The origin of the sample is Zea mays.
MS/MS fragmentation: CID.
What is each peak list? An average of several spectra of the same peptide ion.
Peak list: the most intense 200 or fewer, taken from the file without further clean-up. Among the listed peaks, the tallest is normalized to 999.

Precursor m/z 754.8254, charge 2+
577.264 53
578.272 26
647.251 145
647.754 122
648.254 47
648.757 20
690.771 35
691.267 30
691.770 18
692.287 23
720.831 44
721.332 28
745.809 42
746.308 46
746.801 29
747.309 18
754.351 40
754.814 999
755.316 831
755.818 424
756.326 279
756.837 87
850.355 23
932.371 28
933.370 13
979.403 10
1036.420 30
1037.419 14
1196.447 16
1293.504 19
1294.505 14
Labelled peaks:
y4	577.26
y5	692.29
y7	850.36
y8	979.40
y9	1036.42
y10	1196.45
y11	1293.50
y11++	647.25
y12++	690.77
b9	932.37
precursor-H2O++	745.81
precursor-NH3++	746.31
precursor++	754.81
y4 iso1	578.27
y11++ iso1	647.75
y11++ iso2	648.25
y11++ iso3	648.76
y12++ iso1	691.27
y12++ iso2	691.77
precursor-NH3++ iso1	746.80
precursor-NH3++ iso2	747.31
precursor++ iso1	755.32
precursor++ iso2	755.82
precursor++ iso3	756.33
b9 iso1	933.37
y9 iso1	1037.42
y11 iso1	1294.51
Assignment: KSPC[+57.0215]GEGTN[+0.9840]TWDR (0.99)
Calculated monoisotopic mass: 1507.6362 Da; Intensity explained: 94%; Bonds covered: 8 of 12; Source protein: Small ribosomal subunit protein uS10 (RPS20, Q08068); Protein positions: 35-47